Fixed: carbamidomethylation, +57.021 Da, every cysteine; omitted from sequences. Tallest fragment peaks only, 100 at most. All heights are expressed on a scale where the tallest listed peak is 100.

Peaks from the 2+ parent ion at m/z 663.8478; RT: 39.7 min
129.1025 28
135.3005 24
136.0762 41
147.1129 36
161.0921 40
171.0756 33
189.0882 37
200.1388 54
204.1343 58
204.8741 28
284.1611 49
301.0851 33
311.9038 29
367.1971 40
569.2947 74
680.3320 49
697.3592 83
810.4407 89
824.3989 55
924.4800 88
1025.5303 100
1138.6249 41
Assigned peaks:
147.1129 y1
204.1343 y2
367.1971 y3
569.2947 y5
697.3592 y6
810.4407 y7
924.4800 y8
1025.5303 y9
1138.6249 y10
189.0882 b2
129.1025 y1-18
680.3320 y6-17
171.0756 b2-18
284.1611 b3-18
161.0921 a2
136.0762 Y immonium
Sequence: TSLTNIQTTYGK
How sure: 0.99
Calculated mass: 1325.6827 Da
Mass error: -1.2 ppm
Matched intensity: 80%
Cleavages seen: 9 of 11
Protein match: Probable arabinogalactan endo-beta-1,4-galactanase A (galA, Q2UN61)
Observed mass: 1325.681 Da
Stretches of unproven order: T1-S2

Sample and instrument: Organisms in this study: Lathyrus oleraceus and Aspergillus oryzae RIB40. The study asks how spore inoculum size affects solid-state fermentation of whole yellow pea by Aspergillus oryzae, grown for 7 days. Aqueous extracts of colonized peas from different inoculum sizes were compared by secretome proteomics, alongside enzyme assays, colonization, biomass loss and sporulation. Aqueous extracts of colonized peas; SDC lysis, TCEP/CAA reduction-alkylation, Lys-C/trypsin digestion, C18 cleanup; nanoLC C18 85 min gradient, Orbitrap Exploris 480 DDA HCD, technical triplicates. For digestion, trypsin was used. Acquisition was done on Orbitrap Exploris 480.